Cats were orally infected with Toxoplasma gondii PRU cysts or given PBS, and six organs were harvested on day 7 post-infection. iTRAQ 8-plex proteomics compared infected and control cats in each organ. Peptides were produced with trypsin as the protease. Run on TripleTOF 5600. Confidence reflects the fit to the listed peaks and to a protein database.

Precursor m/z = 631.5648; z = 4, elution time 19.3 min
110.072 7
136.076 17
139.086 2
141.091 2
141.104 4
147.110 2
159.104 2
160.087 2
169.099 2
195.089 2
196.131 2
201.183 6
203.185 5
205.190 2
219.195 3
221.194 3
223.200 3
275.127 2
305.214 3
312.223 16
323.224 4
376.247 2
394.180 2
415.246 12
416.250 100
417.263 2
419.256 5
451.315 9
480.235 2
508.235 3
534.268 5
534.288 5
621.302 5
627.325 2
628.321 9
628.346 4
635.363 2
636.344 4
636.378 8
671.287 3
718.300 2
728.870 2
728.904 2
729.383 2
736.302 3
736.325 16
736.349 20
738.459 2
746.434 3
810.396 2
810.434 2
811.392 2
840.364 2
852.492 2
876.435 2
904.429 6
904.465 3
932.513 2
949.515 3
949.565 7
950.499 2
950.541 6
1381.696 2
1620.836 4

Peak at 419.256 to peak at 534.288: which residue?
Observed difference: 115.032. Matching residue: aspartate (D). Residue mass: 115.027.

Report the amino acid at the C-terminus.
Lysine, i.e. K.

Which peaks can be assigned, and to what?
736.349 → b4
136.076 → imm(Y)
451.315 → y1
110.072 → imm(H)
904.429 → b6
534.288 → b2
419.256 → b1
636.344 → y8++
305.214 → cleaved tag
876.435 → a6
728.870 → y10++
932.513 → y5-NH3
852.492 → y4
738.459 → y3

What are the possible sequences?
#1 [+304.2054]-NDSDPAYGQQGHPNTWK[+304.2054], almost certain, 99%

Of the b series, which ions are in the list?
b1, b2, b4 and b6.

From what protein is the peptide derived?
LIM zinc-binding domain-containing protein (LPP, A0ABI8AAJ6), residues 336 to 352.